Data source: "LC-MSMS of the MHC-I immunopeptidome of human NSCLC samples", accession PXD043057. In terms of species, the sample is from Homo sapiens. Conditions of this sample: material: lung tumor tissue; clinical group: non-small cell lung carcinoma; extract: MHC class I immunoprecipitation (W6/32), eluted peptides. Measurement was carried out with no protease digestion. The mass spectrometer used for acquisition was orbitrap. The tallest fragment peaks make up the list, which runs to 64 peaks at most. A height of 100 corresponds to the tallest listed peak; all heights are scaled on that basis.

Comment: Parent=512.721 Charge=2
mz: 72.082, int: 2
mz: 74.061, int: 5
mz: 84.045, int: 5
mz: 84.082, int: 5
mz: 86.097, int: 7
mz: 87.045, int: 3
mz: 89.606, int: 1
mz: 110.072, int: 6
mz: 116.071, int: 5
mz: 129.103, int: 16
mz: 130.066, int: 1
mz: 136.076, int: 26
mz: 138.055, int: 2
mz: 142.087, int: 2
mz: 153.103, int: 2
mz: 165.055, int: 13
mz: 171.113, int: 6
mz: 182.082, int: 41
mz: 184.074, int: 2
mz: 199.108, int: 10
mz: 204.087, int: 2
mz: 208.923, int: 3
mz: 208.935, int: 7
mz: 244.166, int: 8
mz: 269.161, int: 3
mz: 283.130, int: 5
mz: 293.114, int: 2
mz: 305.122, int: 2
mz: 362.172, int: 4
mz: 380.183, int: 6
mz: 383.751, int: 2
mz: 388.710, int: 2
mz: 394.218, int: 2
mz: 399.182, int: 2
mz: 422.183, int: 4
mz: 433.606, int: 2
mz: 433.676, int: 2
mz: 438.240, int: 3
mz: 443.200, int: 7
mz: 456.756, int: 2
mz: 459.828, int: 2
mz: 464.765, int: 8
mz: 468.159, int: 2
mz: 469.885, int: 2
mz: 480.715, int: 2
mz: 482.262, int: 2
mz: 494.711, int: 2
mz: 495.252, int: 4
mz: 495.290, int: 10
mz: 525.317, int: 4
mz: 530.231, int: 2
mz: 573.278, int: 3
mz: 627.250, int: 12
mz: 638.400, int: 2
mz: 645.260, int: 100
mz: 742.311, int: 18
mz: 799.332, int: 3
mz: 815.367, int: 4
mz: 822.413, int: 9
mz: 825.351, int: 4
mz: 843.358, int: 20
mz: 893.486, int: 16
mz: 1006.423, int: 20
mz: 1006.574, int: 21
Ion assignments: y1 (182.082); y2 (283.130); y3 (380.183); b4 (443.200); b5 (530.231); b6 (645.260); b7 (742.311); b8 (843.358); b8^2+ (422.183); y3-18 (362.172); b6-18 (627.250); b8-18 (825.351); a8 (815.367); internal-PT-28 (171.113); internal-PT (199.108); T immonium (74.061); Y immonium (136.076)
Candidate: GRNDSDPTY
How sure: confident, 99%
Modified residues: none | Elemental formula: C41H61N13O18 | Monoisotopic mass: 1023.4258 Da | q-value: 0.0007 | Protein: Lipoma-preferred partner (LPP, Q93052) | Location: 309-317 | Species: Homo sapiens | Observed mass: 1023.427 Da | Order taken from the database: G1-D4